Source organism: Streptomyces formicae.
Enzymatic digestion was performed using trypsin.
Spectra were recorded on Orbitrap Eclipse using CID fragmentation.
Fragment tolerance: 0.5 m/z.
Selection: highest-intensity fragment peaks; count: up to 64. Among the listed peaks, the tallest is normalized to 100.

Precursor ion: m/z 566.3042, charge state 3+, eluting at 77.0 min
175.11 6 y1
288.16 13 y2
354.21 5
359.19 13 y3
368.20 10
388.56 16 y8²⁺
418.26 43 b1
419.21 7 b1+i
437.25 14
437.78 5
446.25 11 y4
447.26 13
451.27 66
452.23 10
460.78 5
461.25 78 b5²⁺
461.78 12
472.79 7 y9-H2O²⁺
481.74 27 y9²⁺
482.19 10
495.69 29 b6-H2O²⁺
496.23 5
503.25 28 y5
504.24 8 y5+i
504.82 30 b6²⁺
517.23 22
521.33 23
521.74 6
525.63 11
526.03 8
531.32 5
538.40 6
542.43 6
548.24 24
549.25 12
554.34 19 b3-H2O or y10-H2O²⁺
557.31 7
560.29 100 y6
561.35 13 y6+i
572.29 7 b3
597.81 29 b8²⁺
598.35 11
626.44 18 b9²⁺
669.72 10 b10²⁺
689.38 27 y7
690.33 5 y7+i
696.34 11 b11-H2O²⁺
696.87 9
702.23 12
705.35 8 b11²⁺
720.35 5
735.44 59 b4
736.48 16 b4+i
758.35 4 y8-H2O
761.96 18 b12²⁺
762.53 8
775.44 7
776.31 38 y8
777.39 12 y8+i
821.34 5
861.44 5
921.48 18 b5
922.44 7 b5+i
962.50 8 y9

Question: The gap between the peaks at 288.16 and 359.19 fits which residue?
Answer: A difference of 71.03 is observed; it matches alanine (A), residue mass 71.04.

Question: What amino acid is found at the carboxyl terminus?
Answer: Arginine [R].

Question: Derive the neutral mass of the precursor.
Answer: 1695.891 Da, which is the difference m/z − 1.00728 multiplied by 3.

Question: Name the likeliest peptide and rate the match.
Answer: (tmtpro)-LPGYWSEGGSALR (99%)

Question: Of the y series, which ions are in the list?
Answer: y1, y2, y3, y4, y5, y6, y7, y8 and y9.

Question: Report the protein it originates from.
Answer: Diaminobutyrate-pyruvate transaminase & L-2,4-diaminobutyrate decarboxylase (KY5_6408c, A0A291QIU2), residues 180 to 192.